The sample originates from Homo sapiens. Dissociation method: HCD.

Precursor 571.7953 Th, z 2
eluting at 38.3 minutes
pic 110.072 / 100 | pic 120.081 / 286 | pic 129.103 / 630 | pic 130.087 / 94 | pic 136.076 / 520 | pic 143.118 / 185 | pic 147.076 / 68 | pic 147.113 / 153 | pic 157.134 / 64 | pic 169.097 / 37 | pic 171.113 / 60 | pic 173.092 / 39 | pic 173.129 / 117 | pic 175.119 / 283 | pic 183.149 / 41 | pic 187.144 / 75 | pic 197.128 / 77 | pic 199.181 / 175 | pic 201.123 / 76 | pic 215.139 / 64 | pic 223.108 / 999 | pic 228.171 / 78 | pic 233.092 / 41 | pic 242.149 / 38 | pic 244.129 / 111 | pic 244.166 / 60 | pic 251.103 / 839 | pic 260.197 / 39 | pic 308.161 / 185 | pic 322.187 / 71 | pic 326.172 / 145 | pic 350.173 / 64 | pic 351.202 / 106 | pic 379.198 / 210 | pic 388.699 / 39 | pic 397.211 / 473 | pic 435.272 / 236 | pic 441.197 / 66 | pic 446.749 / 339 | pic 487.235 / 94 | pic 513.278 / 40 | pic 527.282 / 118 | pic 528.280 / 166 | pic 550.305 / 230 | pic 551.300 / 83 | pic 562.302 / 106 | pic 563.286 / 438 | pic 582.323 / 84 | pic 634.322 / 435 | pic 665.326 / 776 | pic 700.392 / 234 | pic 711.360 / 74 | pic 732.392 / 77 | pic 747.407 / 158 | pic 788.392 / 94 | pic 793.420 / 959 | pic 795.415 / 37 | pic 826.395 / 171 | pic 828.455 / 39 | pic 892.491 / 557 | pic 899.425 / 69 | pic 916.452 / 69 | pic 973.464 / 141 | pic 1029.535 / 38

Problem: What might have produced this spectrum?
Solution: SYVKDDIFR, firm, 99%

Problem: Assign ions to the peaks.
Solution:
mz,ion
120.08,F immonium
136.08,Y immonium
175.12,y1
223.11,a2
228.17,int VK
233.09,b2-H2O
244.13,int KD
251.10,b2
322.19,y2
350.17,b3
388.70,y6-NH3^2+
397.21,y6^2+
435.27,y3
446.75,y7^2+
528.28,y8^2+
563.29,precursor-NH3^2+
665.33,y5
793.42,y6
892.49,y7

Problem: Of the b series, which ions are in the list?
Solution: b2 and b3.